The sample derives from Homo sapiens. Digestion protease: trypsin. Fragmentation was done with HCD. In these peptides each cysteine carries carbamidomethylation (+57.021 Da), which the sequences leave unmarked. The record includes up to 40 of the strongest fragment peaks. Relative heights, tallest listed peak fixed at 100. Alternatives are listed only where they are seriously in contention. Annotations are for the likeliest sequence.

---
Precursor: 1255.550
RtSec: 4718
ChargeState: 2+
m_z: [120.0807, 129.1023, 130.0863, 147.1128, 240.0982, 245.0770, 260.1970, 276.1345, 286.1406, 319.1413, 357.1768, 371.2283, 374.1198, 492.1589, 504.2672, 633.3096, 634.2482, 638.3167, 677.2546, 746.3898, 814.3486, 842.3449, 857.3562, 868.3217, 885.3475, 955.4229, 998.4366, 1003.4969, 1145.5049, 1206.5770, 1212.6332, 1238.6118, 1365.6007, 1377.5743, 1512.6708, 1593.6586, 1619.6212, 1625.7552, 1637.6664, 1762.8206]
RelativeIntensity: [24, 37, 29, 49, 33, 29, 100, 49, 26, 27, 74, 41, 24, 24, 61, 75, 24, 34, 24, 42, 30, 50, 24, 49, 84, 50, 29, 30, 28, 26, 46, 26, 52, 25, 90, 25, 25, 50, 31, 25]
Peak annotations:
147.11	y1
260.20	y2
504.27	y4
633.31	y5
746.39	y6
1003.50	y8
1365.60	y11
1512.67	y12
1625.76	y13
1762.82	y14
319.14	b2
677.25	b5
885.35	b7
998.44	b8
1145.50	b9
129.10	y1-H2O
130.09	y1-NH3
371.23	y3-H2O
868.32	b7-NH3
1619.62	b13-NH3
857.36	a7
245.08	internal ED
374.12	internal EDE
492.16	internal CAME
120.08	F immonium
Interpretation: (carb)-FQQDDAHIFCAMEQIEDEIK, 0.99
Chemical formula: C107H160N28O38S2 | Calculated monoisotopic mass: 2509.0890 Da | Bond coverage: 12 of 19 | Species: Homo sapiens | Neutral mass: 2509.085 Da